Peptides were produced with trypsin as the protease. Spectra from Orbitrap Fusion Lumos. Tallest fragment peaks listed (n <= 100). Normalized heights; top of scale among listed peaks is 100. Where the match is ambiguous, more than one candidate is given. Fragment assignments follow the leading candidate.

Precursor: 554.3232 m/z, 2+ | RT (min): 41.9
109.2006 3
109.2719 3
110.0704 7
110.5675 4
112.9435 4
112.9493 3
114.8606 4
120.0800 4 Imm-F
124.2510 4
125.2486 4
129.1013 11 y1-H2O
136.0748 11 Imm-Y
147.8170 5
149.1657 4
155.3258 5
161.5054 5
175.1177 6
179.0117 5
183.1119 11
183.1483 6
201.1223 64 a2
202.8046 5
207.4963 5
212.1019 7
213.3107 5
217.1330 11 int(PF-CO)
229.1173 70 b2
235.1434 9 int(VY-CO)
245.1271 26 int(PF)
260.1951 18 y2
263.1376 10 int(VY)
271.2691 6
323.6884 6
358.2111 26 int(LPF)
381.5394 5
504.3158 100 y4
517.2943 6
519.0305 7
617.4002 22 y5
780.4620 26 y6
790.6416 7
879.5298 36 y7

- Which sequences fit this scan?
  1. VEVYLPFLK (almost certain, 99%)